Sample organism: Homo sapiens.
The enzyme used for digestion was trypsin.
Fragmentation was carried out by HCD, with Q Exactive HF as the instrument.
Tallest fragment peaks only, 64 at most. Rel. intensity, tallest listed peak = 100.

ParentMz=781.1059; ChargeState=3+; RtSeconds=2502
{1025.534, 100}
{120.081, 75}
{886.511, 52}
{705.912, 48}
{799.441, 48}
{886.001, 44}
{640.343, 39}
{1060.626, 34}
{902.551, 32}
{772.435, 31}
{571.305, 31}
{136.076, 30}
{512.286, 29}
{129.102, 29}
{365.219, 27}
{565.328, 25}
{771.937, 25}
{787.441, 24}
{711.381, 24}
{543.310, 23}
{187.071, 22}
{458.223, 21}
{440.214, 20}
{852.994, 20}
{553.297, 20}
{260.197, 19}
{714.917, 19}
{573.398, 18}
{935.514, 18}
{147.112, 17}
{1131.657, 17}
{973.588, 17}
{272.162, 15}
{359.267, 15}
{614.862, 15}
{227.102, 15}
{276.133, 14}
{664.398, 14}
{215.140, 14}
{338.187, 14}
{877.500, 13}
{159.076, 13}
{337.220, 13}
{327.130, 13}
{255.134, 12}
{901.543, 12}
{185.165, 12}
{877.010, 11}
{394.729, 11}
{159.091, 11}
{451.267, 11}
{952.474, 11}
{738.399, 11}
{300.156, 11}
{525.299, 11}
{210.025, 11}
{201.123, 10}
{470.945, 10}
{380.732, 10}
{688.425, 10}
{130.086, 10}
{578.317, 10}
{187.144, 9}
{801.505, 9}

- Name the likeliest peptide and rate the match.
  {"N[+0.9840]ALTGLPPGLFQASATLDTLVLK": "98%"}

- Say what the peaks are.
  m/z 120.081: imm F
m/z 129.102: y1-18
m/z 130.086: y1-17
m/z 147.112: y1
m/z 159.076: a2
m/z 187.071: b2
m/z 260.197: y2
m/z 272.162: a3
m/z 300.156: b3
m/z 359.267: y3
m/z 365.219: internal-GLPP
m/z 440.214: b5-18
m/z 458.223: b5
m/z 512.286: internal-PPGLF
m/z 543.310: a6
m/z 553.297: b6-18
m/z 571.305: b6
m/z 573.398: y5
m/z 640.343: internal-PPGLFQ
m/z 688.425: y6
m/z 801.505: y7
m/z 877.010: y17-18^2
m/z 877.500: y17-17^2
m/z 886.001: y17^2
m/z 902.551: y8
m/z 935.514: b10
m/z 973.588: y9
m/z 1060.626: y10
m/z 1131.657: y11